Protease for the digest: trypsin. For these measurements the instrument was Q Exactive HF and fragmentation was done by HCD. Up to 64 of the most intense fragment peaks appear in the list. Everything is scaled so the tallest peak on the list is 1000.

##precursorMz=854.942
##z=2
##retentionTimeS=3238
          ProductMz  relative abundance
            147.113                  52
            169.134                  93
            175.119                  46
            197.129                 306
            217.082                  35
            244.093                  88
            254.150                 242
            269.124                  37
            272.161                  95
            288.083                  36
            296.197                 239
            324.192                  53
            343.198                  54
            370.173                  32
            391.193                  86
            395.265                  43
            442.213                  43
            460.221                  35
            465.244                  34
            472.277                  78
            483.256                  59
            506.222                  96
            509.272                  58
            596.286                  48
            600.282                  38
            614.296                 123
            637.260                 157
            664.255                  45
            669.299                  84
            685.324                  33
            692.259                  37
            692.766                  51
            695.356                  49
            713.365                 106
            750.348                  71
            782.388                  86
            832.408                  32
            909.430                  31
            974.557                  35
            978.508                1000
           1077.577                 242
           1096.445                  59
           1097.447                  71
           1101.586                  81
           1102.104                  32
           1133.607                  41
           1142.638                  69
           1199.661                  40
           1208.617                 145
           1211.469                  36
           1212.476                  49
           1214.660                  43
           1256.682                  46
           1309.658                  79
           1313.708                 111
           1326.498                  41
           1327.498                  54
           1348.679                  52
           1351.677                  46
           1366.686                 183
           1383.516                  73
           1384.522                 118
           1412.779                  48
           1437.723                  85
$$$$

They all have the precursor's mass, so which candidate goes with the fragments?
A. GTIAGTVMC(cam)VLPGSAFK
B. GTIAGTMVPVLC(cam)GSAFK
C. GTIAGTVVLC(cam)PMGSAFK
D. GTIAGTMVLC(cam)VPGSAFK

B. b and y ions matched in the spectrum: 9 for A, 12 for B, 8 for C and 10 for D.

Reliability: firm
Fragment matches:
| m/z | ion |
|---|---|
| 147.113 | y1 |
| 169.134 | int. VP-CO |
| 197.129 | int. VP |
| 254.150 | b3-H2O |
| 272.161 | b3 |
| 296.197 | int. VPV |
| 343.198 | b4 |
| 483.256 | b6-H2O |
| 509.272 | y5 |
| 614.296 | b7-H2O |
| 669.299 | y6 |
| 713.365 | b8-H2O |
| 782.388 | y7 |
| 978.508 | y9 |
| 1077.577 | y10 |
| 1208.617 | y11 |
| 1309.658 | y12 |
| 1348.679 | y13-H2O |
| 1366.686 | y13 |
| 1437.723 | y14 |